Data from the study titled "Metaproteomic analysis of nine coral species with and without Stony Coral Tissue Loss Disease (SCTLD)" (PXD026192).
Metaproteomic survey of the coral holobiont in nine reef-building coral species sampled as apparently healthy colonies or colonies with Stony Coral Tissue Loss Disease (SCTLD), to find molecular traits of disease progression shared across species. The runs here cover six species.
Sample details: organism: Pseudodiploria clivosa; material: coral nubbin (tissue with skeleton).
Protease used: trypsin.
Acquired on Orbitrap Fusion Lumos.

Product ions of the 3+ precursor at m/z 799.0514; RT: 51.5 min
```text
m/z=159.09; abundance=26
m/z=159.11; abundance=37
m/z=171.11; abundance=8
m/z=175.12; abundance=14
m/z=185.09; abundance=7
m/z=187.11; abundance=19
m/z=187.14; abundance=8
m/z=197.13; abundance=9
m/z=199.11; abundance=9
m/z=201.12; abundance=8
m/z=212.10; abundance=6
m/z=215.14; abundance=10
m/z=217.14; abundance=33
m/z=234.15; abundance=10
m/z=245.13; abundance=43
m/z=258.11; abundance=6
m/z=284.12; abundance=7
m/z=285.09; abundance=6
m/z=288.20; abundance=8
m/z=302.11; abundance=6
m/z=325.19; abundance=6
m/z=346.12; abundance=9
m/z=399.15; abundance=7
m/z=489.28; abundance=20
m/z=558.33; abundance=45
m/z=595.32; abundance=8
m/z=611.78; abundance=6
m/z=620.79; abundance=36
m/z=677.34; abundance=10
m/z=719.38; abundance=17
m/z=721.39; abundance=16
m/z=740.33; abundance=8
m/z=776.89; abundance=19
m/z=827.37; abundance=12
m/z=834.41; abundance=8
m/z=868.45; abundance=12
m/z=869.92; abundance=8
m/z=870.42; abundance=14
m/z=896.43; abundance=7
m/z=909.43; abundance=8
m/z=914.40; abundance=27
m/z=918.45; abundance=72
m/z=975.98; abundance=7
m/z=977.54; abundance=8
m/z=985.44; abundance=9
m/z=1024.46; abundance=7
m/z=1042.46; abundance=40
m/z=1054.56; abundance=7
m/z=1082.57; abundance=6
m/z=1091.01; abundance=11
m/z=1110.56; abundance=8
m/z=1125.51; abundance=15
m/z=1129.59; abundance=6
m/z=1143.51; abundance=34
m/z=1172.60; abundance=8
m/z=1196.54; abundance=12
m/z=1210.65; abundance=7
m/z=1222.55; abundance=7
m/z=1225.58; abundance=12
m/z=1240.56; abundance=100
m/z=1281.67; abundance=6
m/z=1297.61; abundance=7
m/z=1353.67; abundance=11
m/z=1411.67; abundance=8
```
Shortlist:
1) ITTEDPAN[Deamidated]N[Deamidated]FTPDTGRIEVFR, 99%
Theoretical neutral mass: 2394.1339 Da
Error: -0.7 ppm
Share of listed intensity explained: 25%
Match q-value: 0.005
Fragment matches:
ion	m/z
y1	175.12
a2	187.14
b2-H2O	197.13
b2	215.14
internal-DPA	284.12
internal-TED	346.12
internal-DPAN[Deamidated]	399.15
y8^2	489.28
y10^2	595.32
y12^2	719.38
y13^2	776.89
y14^2	834.41
y15^2	869.92
y15^2 isotope	870.42
y16^2	918.45
y19^2	1091.01
y10-NH3	1172.60